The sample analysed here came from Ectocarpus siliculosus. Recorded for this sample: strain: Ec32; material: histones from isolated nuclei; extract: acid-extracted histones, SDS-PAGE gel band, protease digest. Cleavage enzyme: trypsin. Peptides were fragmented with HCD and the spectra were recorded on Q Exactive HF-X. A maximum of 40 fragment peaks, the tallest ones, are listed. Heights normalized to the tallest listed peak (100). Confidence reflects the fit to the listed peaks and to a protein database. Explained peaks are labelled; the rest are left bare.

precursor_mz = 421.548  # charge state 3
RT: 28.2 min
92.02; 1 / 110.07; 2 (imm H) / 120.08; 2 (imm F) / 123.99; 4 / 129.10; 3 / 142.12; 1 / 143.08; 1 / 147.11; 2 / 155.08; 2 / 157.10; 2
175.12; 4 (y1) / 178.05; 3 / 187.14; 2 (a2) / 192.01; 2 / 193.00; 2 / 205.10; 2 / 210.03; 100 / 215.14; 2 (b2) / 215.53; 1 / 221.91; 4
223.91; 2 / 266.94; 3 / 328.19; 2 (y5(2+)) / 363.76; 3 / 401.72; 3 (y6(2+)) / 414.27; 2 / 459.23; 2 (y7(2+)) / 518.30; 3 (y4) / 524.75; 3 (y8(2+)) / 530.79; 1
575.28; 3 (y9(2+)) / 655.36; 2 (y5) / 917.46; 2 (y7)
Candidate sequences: {"LTMDFHTNKR": "almost certain"}
Modifications: none
Molecular formula: C54H87N17O16S
Calculated monoisotopic mass: 1261.6237 Da
Share of listed intensity explained: 18%
Cleavages seen: 7 of 9
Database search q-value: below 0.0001
From protein: 40S ribosomal protein S17 (Esi_0035_0049, D7FYT5)
Protein positions: 23-32
Taxon: Ectocarpus siliculosus
Measured neutral mass: 1261.622 Da
Order not shown by the fragments: T7-K9